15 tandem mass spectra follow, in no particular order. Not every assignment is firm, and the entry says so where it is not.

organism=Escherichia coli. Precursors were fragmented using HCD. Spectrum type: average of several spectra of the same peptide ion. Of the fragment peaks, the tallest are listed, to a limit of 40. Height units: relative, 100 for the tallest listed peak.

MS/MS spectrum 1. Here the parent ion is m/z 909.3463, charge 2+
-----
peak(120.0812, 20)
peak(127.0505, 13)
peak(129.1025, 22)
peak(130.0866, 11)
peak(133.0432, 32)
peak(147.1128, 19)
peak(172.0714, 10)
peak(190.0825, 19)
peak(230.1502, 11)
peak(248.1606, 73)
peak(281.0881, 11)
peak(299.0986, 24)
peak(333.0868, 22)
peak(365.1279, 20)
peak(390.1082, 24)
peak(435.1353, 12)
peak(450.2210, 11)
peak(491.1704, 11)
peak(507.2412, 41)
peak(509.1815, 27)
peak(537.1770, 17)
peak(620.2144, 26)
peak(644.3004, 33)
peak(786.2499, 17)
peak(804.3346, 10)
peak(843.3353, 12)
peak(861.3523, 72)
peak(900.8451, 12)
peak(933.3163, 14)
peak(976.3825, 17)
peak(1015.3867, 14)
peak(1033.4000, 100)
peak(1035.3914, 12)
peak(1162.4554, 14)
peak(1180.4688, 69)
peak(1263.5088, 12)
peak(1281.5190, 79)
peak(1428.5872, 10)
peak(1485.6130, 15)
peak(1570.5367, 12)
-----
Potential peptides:
1. N(deam)GC(cam)GFTFGDGC(cam)HGSDTK (confidence 99%)
Molecular formula: C73H104N22O29S2
Protein match: Respiratory nitrate reductase 1 beta chain (narH, P11349)
Residues: 474-490
Order not shown by the fragments: N1-C3, S14-D15
Interpreted peaks: 120.0812 -> F immonium | 129.1025 -> y1-H2O+ | 130.0866 -> y1-NH3+ | 133.0432 -> C(cam) immonium | 147.1128 -> y1+ | 230.1502 -> y2-H2O+ | 248.1606 -> y2+ | 333.0868 -> b3+ | 365.1279 -> int(C(cam)GF) | 390.1082 -> b4+ | 450.2210 -> y4+ | 507.2412 -> y5+ | 509.1815 -> a5+ | 537.1770 -> b5+ | 620.2144 -> b6-H2O+ | 644.3004 -> y6+ | 804.3346 -> y7+ | 843.3353 -> y8-H2O+ | 861.3523 -> y8+ | 976.3825 -> y9+ | 1015.3867 -> y10-H2O+ | 1033.4000 -> y10+ | 1162.4554 -> y11-H2O+ | 1180.4688 -> y11+ | 1263.5088 -> y12-H2O+ | 1281.5190 -> y12+ | 1428.5872 -> y13+ | 1485.6130 -> y14+ | 1570.5367 -> b15+

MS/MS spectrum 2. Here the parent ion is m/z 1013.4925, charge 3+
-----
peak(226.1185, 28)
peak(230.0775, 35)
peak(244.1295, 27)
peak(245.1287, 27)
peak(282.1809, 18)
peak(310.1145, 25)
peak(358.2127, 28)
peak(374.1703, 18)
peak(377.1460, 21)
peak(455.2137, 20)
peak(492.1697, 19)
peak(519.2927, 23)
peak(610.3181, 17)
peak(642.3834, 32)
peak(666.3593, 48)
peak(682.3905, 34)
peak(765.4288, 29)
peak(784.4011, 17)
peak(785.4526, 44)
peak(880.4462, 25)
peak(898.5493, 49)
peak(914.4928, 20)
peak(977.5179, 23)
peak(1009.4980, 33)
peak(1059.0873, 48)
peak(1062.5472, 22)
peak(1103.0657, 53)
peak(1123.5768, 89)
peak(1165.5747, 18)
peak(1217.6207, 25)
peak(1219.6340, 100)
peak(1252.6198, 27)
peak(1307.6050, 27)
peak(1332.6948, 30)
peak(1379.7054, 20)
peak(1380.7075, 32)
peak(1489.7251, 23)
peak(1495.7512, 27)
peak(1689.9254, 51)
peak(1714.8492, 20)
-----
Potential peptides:
1. N(deam)DFDLDLPIAEWLDKEPELHEETLR (confidence 90%)
Molecular formula: C136H204N32O47
Protein match: Protein translocase subunit SecA (secA, P10408)
Residues: 712-736
Order not shown by the fragments: N1-L7, P8-L13, P17-L19, H20-R25
Interpreted peaks: 282.1809 -> int(PIA) | 784.4011 -> y6+ | 880.4462 -> y7-NH3+ | 1009.4980 -> y8-NH3+ | 1103.0657 -> y18++ | 1123.5768 -> y9+ | 1252.6198 -> y10+ | 1380.7075 -> y11+ | 1495.7512 -> y12+

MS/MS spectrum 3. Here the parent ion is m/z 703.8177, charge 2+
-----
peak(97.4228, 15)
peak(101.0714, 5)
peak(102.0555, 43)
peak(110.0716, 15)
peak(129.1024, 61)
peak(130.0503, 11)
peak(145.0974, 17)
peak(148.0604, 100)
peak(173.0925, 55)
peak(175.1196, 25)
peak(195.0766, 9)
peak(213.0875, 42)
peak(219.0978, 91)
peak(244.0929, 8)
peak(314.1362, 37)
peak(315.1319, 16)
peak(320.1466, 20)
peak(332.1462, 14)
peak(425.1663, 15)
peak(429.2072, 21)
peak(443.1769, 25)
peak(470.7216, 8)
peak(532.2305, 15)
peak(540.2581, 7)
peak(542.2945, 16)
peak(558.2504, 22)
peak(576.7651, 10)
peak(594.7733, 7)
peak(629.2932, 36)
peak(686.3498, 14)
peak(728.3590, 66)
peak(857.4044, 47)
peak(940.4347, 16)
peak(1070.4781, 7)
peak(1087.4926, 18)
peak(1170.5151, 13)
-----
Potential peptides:
1. N(deam)AKNEAVETETAE (confidence 55%)
2. NAKN(deam)EAVETETAE (confidence 40%)
Localization is not certain.
Protein match: Uncharacterized Nudix hydrolase YfcD (yfcD, P65556)
Residues: 168-180
Interpreted peaks, assuming the first: 102.0555 -> E immonium | 130.0503 -> y1-H2O+ | 145.0974 -> int(TA-CO) | 148.0604 -> y1+ | 173.0925 -> int(TA) | 219.0978 -> y2+ | 244.0929 -> int(NE) | 314.1362 -> int(TET-H2O) | 315.1319 -> int(NEA) | 320.1466 -> y3+ | 332.1462 -> int(TET) | 429.2072 -> b4+ | 470.7216 -> b9-H2O++ | 532.2305 -> y5-H2O+ | 558.2504 -> b5+ | 594.7733 -> b11++ | 629.2932 -> b6+ | 728.3590 -> b7+ | 857.4044 -> b8+ | 940.4347 -> b9-H2O+ | 1070.4781 -> b10-NH3+ | 1087.4926 -> b10+ | 1170.5151 -> b11-H2O+

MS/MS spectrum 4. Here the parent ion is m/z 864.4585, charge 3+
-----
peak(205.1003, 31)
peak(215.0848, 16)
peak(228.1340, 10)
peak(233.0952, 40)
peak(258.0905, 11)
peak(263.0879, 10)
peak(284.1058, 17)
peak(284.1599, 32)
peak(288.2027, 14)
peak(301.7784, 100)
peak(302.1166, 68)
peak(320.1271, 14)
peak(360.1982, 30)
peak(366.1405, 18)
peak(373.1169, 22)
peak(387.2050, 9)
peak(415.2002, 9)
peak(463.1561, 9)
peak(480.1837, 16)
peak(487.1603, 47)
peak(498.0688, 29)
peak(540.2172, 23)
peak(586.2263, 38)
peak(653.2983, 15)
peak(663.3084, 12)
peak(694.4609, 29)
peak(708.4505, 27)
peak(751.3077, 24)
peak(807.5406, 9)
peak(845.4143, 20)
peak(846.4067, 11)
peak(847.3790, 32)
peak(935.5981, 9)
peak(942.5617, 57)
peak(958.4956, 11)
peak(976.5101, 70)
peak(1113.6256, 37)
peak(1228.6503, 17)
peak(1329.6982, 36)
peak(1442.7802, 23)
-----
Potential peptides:
1. MTSLTNSISTLLTDGNPHGHLILR (confidence 90%)
Molecular formula: C111H187N33O36S
Order not shown by the fragments: M1-T2, L4-L11, G15-N16, P17-H18, G19-I22, L23-R24
Interpreted peaks: 205.1003 -> a2+ | 215.0848 -> b2-H2O+ | 233.0952 -> b2+ | 288.2027 -> y2+ | 302.1166 -> b3-H2O+ | 320.1271 -> b3+ | 415.2002 -> b4-H2O+ | 708.4505 -> y6+ | 942.5617 -> y8+ | 1113.6256 -> y10+ | 1228.6503 -> y11+ | 1329.6982 -> y12+ | 1442.7802 -> y13+

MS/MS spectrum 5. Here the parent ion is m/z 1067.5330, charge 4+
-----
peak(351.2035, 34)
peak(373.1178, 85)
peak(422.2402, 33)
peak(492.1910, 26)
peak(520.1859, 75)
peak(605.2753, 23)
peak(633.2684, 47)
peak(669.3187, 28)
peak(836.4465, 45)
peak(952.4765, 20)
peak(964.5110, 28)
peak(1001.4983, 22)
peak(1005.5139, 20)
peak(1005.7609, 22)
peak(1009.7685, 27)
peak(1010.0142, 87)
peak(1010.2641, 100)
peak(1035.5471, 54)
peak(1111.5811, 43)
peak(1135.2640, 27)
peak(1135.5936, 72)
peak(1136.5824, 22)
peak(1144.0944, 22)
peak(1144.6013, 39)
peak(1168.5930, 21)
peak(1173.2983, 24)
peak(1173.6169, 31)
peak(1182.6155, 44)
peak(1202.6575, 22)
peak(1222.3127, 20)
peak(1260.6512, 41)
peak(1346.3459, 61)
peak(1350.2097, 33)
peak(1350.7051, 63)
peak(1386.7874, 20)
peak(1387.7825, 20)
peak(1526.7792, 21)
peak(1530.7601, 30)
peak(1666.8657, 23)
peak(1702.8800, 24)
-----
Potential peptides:
1. MVPC(cam)DFIAPAITHN(deam)PLSDHHQKLLSNFFAQTEALAFGK (confidence 75%)
2. MVPC(cam)DFIAPAITHNPLSDHHQKLLSN(deam)FFAQTEALAFGK (confidence 10%)
Localization is not certain.
Protein match: Glucose-6-phosphate isomerase (pgi, P0A6T1)
Residues: 398-435
Interpreted peaks, assuming the first: 351.2035 -> y3+ | 373.1178 -> int(PC(cam)D) | 422.2402 -> y4+ | 520.1859 -> int(PC(cam)DF) | 633.2684 -> int(PC(cam)DFI) | 836.4465 -> y8+ | 964.5110 -> y9+ | 1010.0142 -> y36++++ | 1010.2641 -> y36++++ isotope | 1035.5471 -> y10+ | 1135.5936 -> y31+++ | 1144.0944 -> y20++ | 1144.6013 -> y20++ isotope | 1173.2983 -> y32+++ | 1173.6169 -> y32+++ isotope | 1182.6155 -> y11+ | 1222.3127 -> y33+++ | 1260.6512 -> y34+++ | 1346.3459 -> y36+++ | 1350.2097 -> y24++ | 1350.7051 -> y24++ isotope | 1526.7792 -> y27++ | 1530.7601 -> y14+ | 1702.8800 -> y31++

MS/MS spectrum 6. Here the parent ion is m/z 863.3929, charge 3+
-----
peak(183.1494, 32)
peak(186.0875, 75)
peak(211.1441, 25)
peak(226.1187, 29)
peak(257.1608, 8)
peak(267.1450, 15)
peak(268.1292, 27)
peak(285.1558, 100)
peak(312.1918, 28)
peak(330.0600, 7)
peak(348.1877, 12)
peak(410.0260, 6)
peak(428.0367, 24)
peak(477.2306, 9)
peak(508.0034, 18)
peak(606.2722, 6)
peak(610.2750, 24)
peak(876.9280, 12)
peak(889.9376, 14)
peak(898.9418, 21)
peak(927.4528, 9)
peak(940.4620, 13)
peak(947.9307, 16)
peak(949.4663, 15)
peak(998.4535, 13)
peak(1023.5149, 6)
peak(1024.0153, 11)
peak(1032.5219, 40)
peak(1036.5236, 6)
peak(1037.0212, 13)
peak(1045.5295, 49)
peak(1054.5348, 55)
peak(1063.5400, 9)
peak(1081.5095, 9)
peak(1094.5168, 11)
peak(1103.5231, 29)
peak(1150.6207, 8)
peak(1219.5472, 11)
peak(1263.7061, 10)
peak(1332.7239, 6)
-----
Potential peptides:
1. NAVPITPTLNREQLS(ph)TS(ph)EENSK (confidence 25%)
2. NAVPITPTLNREQLS(ph)T(ph)SEENSK (confidence 20%)
3. NAVPITPT(ph)LNREQLS(ph)TSEENSK (confidence 15%)
4. NAVPITPTLNREQLST(ph)S(ph)EENSK (confidence 10%)
Localization is not certain.
Interpreted peaks, assuming the first: 186.0875 -> b2+ | 257.1608 -> a3+ | 267.1450 -> b3-H2O+ | 268.1292 -> b3-NH3+ | 285.1558 -> b3+ | 312.1918 -> int(PIT) | 348.1877 -> y3+ | 477.2306 -> y4+ | 606.2722 -> y5+ | 947.9307 -> y16-H3PO4++ | 998.4535 -> y17-H3PO4++ | 1103.5231 -> y19-H3PO4++

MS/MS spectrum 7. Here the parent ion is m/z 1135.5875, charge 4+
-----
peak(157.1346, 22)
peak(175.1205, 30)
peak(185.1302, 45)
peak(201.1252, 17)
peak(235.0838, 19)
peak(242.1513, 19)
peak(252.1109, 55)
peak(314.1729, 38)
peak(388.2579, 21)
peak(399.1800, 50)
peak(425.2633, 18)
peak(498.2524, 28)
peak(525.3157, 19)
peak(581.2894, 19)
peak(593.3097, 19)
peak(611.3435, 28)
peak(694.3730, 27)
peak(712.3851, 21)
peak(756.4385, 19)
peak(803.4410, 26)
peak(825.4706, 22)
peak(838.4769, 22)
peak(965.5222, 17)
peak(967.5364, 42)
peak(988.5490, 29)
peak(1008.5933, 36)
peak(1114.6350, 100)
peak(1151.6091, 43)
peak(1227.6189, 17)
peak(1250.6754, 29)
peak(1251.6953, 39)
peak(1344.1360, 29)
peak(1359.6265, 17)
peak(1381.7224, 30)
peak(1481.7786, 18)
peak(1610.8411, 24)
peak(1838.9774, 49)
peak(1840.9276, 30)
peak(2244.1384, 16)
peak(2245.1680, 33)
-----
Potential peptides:
1. NHFVTILGTIQGEQPGFIN(deam)KVPYNFLEVN(deam)MQGIQVWHLR (confidence 55%)
2. NHFVTILGTIQGEQPGFIN(deam)KVPYN(deam)FLEVNMQGIQVWHLR (confidence 15%)
3. NHFVTILGTIQGEQPGFINKVPYN(deam)FLEVN(deam)MQGIQVWHLR (confidence 15%)
Localization is not certain.
Protein match: Outer membrane protein Slp (slp, P37194)
Residues: 109-147
Interpreted peaks, assuming the first: 175.1205 -> y1+ | 201.1252 -> int(VT) | 235.0838 -> b2-NH3+ | 242.1513 -> int(IQ) | 252.1109 -> b2+ | 399.1800 -> b3+ | 425.2633 -> y3+ | 498.2524 -> b4+ | 581.2894 -> b5-H2O+ | 611.3435 -> y4+ | 694.3730 -> b6-H2O+ | 712.3851 -> b6+ | 825.4706 -> b7+ | 838.4769 -> y6+ | 965.5222 -> b9-H2O+ | 1008.5933 -> y8+ | 1250.6754 -> y10-NH3+ | 1251.6953 -> y10-NH3+ isotope | 1481.7786 -> y12+ | 1610.8411 -> y13+ | 2245.1680 -> y18+

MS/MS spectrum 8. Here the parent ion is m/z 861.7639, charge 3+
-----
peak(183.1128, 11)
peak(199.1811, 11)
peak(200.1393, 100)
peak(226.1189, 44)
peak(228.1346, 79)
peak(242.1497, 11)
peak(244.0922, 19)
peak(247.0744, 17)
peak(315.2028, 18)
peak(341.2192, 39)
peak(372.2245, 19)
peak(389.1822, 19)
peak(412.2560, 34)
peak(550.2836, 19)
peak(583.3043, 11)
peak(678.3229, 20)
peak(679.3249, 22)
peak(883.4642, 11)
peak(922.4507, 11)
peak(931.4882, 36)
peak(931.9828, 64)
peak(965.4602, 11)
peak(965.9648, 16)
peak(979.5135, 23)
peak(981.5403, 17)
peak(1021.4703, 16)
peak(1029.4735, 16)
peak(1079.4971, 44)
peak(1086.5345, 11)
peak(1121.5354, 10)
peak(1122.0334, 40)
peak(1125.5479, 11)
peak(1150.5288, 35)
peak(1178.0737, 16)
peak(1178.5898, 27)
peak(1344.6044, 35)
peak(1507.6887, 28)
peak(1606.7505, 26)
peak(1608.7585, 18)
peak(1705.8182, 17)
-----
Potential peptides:
1. NILAIQ(deam)SHVVYGHAGNSAAEFPMR (confidence 99%)
Molecular formula: C114H175N33O34S
Protein match: Pyridoxal kinase PdxY (pdxY, P77150)
Residues: 4-27
Order not shown by the fragments: N1-I2, I5-Q6, S7-H8, G12-H13, G15-A19, F21-R24
Interpreted peaks: 200.1393 -> a2+ | 228.1346 -> b2+ | 341.2192 -> b3+ | 412.2560 -> b4+ | 550.2836 -> y4+ | 679.3249 -> y5+ | 965.4602 -> y18++ | 965.9648 -> y18++ isotope | 1021.4703 -> y19-NH3++ | 1079.4971 -> y10+ | 1086.5345 -> y20++ | 1122.0334 -> y21++ | 1150.5288 -> y11+ | 1178.5898 -> y22++ | 1344.6044 -> y13+ | 1507.6887 -> y14+ | 1606.7505 -> y15+ | 1705.8182 -> y16+

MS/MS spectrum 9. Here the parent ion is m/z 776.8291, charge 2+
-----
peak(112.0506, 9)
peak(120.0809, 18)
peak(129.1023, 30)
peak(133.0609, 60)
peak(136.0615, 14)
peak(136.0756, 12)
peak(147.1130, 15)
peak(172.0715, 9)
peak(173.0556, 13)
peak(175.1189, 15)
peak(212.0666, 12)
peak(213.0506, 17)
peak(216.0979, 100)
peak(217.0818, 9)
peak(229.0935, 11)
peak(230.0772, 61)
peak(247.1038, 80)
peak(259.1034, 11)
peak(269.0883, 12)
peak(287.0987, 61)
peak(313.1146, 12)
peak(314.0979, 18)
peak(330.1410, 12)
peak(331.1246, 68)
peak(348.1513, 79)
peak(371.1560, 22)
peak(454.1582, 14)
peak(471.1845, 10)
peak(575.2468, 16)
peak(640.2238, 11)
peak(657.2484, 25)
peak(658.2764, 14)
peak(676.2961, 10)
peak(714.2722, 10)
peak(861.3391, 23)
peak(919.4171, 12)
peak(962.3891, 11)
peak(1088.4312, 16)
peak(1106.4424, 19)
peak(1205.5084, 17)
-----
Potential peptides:
1. N(deam)GNPSGEGFTSGVTNN (confidence 70%)
2. NGN(deam)PSGEGFTSGVTNN (confidence 30%)
Localization is not certain.
Protein match: Outer membrane porin C (ompC, P06996)
Residues: 174-189
Interpreted peaks, assuming the first: 120.0809 -> F immonium | 133.0609 -> y1+ | 172.0715 -> int(GN) | 173.0556 -> b2+ | 216.0979 -> int(TN) | 229.0935 -> y2-H2O+ | 230.0772 -> y2-NH3+ | 247.1038 -> y2+ | 259.1034 -> a3+ | 269.0883 -> b3-H2O+ | 287.0987 -> b3+ | 330.1410 -> y3-H2O+ | 331.1246 -> y3-NH3+ | 348.1513 -> y3+ | 371.1560 -> int(PSGE) | 454.1582 -> b5-NH3+ | 471.1845 -> b5+ | 575.2468 -> int(PSGEGF) | 640.2238 -> b7-NH3+ | 657.2484 -> b7+ | 714.2722 -> b8+ | 861.3391 -> b9+ | 962.3891 -> b10+ | 1088.4312 -> b12-H2O+ | 1106.4424 -> b12+ | 1205.5084 -> b13+

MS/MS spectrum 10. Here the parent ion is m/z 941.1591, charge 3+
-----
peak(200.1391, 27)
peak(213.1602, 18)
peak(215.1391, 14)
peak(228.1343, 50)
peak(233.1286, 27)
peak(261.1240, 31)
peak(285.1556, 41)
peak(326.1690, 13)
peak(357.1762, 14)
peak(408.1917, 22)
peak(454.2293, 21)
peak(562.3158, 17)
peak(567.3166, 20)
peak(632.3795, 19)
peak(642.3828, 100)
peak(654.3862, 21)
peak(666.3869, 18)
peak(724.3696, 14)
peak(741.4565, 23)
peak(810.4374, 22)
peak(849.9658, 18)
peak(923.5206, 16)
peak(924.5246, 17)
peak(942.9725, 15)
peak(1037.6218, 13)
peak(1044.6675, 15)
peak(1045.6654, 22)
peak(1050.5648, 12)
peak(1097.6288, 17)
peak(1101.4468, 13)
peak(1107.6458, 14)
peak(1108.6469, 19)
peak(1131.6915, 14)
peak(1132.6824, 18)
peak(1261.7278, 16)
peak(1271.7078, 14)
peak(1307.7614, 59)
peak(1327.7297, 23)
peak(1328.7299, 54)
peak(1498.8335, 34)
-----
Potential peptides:
1. NLGFSHLEIINDFTAVSM(ox)AIPM(ox)LKK (confidence 60%)
Interpreted peaks: 200.1391 -> a2+ | 228.1343 -> b2+ | 285.1556 -> b3+ | 632.3795 -> y5+ | 1050.5648 -> y9+

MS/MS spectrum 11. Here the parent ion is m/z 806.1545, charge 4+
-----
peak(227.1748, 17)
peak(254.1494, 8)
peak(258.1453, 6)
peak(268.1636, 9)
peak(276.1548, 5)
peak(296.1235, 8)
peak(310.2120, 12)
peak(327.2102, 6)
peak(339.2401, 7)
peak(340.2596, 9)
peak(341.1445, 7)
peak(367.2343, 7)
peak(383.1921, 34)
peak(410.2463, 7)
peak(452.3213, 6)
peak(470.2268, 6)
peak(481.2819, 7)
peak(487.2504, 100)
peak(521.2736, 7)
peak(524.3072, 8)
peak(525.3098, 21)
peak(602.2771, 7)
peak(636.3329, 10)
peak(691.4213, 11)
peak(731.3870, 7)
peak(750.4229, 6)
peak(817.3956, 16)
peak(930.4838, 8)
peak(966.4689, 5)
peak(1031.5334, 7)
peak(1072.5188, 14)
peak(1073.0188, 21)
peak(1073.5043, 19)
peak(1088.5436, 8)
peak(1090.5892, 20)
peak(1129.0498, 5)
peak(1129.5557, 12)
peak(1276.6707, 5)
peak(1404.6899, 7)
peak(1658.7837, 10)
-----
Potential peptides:
1. N(deam)TPIGDGPVLLPDNHYLSTQSALSKDPNEK (confidence 85%)
Molecular formula: C140H221N37O50
Order not shown by the fragments: N1-L10, P12-D13, H15-Q20, S21-A22, S24-K25, P27-N28, E29-K30
Interpreted peaks: 254.1494 -> int(GPV) | 258.1453 -> y2-H2O+ | 268.1636 -> int(PIG) | 276.1548 -> y2+ | 296.1235 -> b3-H2O+ | 310.2120 -> int(PVL) | 341.1445 -> int(PNE) | 367.2343 -> int(GPVL) | 383.1921 -> int(PIGD) | 470.2268 -> y4-NH3+ | 487.2504 -> y4+ | 602.2771 -> y5+ | 817.3956 -> y7+ | 930.4838 -> y8+ | 966.4689 -> y17++ | 1072.5188 -> y19++ | 1073.0188 -> y19++ isotope | 1073.5043 -> y19++ 2nd isotope | 1088.5436 -> y10+ | 1129.0498 -> y20++ | 1129.5557 -> y20++ isotope | 1404.6899 -> b14+

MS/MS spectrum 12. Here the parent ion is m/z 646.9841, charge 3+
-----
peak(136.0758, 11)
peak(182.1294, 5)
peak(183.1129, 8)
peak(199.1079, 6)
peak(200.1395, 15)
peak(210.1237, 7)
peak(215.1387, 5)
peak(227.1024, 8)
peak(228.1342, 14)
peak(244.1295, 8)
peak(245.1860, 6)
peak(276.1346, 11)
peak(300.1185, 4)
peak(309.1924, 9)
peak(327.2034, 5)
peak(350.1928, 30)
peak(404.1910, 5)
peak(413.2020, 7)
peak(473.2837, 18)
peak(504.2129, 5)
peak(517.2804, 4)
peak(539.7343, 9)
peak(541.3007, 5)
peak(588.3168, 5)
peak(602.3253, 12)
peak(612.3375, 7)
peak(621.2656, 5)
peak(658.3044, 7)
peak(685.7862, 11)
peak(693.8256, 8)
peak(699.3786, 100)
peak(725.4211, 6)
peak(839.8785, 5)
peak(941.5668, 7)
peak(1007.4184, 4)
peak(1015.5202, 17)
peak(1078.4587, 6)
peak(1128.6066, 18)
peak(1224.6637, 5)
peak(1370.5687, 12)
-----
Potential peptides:
1. NQIQFFDLQQMEAAQK (confidence 55%)
Interpreted peaks: no ion series assigned

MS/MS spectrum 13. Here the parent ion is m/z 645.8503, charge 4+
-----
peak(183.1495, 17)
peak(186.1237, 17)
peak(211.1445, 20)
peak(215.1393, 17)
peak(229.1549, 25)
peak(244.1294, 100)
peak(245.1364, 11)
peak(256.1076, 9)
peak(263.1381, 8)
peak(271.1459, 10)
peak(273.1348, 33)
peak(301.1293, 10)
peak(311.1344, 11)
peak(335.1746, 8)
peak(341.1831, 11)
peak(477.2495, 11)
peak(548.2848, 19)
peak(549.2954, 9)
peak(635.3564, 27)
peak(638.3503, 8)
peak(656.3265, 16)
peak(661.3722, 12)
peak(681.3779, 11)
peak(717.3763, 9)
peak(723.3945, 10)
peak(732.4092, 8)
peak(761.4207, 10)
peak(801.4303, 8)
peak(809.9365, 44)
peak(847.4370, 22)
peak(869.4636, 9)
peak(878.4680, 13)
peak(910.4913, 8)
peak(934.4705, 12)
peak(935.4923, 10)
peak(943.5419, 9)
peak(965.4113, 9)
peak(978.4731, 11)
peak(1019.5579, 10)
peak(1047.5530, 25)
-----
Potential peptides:
1. NWLNALLHPLIQQETQHQIQR (confidence 90%)
Molecular formula: C115H182N36O32
Order not shown by the fragments: N1-W2, L3-A5, L10-E14, T15-Q16, H17-R21
Interpreted peaks: 273.1348 -> a2+ | 301.1293 -> b2+ | 661.3722 -> y16+++ | 681.3779 -> y5+ | 761.4207 -> y12++ | 801.4303 -> y13-NH3++ | 809.9365 -> y13++ | 869.4636 -> y14-H2O++ | 878.4680 -> y14++ | 910.4913 -> y7+

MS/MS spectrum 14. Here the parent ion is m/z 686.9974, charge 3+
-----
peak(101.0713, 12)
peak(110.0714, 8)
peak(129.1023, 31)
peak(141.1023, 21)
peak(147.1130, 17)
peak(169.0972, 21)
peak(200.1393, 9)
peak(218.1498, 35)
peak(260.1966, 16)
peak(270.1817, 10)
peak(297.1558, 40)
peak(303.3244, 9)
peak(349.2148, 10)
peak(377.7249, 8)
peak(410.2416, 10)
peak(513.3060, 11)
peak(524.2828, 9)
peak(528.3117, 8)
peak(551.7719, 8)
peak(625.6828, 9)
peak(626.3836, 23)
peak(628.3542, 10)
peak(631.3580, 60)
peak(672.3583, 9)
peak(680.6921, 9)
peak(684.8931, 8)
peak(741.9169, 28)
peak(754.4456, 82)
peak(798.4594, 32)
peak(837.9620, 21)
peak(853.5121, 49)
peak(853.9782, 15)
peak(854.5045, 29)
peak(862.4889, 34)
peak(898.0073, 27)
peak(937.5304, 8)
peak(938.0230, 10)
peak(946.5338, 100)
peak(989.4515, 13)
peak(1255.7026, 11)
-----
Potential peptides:
1. MNM(ox)FLHNINYDKFDIK (confidence 40%)
2. M(ox)NMFLHNINYDKFDIK (confidence 20%)
Localization is not certain.
Interpreted peaks, assuming the first: 110.0714 -> H immonium | 129.1023 -> y1-H2O+ | 147.1130 -> y1+ | 260.1966 -> y2+

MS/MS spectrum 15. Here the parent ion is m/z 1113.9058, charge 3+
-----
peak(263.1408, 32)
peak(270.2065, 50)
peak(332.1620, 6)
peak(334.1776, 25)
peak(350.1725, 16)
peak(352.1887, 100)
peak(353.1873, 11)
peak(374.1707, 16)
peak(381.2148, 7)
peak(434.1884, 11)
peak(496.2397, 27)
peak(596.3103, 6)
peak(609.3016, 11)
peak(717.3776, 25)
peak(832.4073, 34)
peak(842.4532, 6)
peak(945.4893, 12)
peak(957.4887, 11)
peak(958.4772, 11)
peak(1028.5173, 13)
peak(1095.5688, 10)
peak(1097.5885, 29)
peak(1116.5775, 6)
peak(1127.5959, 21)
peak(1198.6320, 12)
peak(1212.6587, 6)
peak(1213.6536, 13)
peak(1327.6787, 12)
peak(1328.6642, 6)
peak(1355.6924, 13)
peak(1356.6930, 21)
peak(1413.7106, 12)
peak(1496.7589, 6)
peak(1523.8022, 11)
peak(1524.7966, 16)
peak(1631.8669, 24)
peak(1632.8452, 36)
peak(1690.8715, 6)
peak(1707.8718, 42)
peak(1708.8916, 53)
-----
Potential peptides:
1. N(deam)KGVQAMLDAVIDYLPSPVDVPAIN(deam)GILDDGK (confidence 90%)
Molecular formula: C148H239N35O50S
Protein match: Elongation factor G (fusA, P0A6M8)
Residues: 272-303
Order not shown by the fragments: N1-D9, A10-D13, Y14-L15, P16-S17, V21-A23, G26-L28, D29-K32
Interpreted peaks: 381.2148 -> int(PSPV) | 434.1884 -> y4+ | 496.2397 -> int(PSPVD) | 717.3776 -> y7+ | 832.4073 -> y8+ | 945.4893 -> y9+ | 957.4887 -> b18++ | 958.4772 -> b9+ | 1095.5688 -> y11-H2O+ | 1097.5885 -> y21-H2O++ | 1212.6587 -> y12+ | 1327.6787 -> y13+ | 1328.6642 -> y13+ isotope | 1356.6930 -> b13+ | 1523.8022 -> y15+ | 1524.7966 -> y15+ isotope | 1632.8452 -> b15+ | 1690.8715 -> y17-NH3+ | 1707.8718 -> y17+ | 1708.8916 -> y17+ isotope